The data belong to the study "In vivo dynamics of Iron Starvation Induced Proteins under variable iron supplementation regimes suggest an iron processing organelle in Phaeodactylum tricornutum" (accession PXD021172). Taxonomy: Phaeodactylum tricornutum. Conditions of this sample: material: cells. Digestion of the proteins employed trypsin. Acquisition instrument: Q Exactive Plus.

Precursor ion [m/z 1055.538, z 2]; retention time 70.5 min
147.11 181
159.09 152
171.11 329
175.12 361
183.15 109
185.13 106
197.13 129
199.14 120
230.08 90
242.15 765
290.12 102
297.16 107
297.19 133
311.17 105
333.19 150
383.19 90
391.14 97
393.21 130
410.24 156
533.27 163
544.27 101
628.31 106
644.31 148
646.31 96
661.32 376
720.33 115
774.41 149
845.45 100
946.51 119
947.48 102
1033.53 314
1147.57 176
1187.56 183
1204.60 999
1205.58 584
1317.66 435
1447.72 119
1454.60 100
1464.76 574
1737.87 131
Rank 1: GLAMSSVFIGNSTAIQEAWK
Conf.: 99%
Other contenders: none in contention
Mods: none | Calculated mass: 2109.0565 Da | Matched intensity: 69% | Bonds covered: 15 of 19 | Measured neutral mass: 2109.061 Da | Order taken from the database: G1-L2, S5-V7, E17-A18
Annotated peaks:
147.11 181 y1
159.09 152 W immonium
171.11 329 b2
175.12 361 ?
183.15 109 ?
185.13 106 internal LA
197.13 129 ?
199.14 120 ?
230.08 90 ?
242.15 765 b3
290.12 102 internal AMS
297.16 107 ?
297.19 133 ?
311.17 105 ?
333.19 150 y2
383.19 90 ?
391.14 97 ?
393.21 130 ?
410.24 156 ?
533.27 163 y4
544.27 101 ?
628.31 106 b7-18
644.31 148 y5-17
646.31 96 b7
661.32 376 y5
720.33 115 ?
774.41 149 y6
845.45 100 y7
946.51 119 y8
947.48 102 ?
1033.53 314 y9
1147.57 176 y10
1187.56 183 y11-17
1204.60 999 y11
1205.58 584 ?
1317.66 435 y12
1447.72 119 y13-17
1454.60 100 ?
1464.76 574 y13
1737.87 131 y16